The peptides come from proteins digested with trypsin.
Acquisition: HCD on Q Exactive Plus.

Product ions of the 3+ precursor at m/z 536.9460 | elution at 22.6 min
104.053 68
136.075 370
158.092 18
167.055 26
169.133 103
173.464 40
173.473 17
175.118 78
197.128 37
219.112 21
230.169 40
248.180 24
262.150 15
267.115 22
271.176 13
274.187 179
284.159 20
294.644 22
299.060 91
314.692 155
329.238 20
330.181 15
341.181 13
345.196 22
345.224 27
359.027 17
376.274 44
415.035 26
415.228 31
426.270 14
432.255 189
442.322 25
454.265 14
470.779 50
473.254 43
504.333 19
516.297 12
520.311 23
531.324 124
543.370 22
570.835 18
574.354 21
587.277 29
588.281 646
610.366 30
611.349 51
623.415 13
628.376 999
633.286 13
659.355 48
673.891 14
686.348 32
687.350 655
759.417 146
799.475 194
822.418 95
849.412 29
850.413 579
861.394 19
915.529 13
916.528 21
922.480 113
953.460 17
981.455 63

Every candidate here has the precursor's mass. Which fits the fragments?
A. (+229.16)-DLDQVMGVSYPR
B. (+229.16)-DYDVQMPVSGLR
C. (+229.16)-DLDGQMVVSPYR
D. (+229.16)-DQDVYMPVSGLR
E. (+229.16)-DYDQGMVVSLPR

It's D: (+229.16)-DQDVYMPVSGLR. Per candidate, the matched b and y ions number 2 for A, 10 for B, 2 for C, 14 for D and 2 for E.

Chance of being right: 0.99
Fragment matches: 628.376 y6 | 687.350 b4 | 588.281 b3 | 850.413 b5 | 136.075 immonium Y | 432.255 y4 | 314.692 y6(2+) | 759.417 y7 | 531.324 y5 | 922.480 y8 | 169.133 internal PV-CO | 822.418 a5 | 175.118 y1 | 104.053 immonium M | 981.455 b6 | 611.349 y6-NH3 | 659.355 a4 | 473.254 b2 | 230.169 tag ion | 197.128 internal PV | 415.228 y4-NH3 | 610.366 y6-H2O | 345.224 y3 | 345.196 b1 | 284.159 internal PVS | 158.092 y1-NH3 | 953.460 a6 | 454.265 internal PVSGL | 341.181 internal PVSG | 271.176 y2-NH3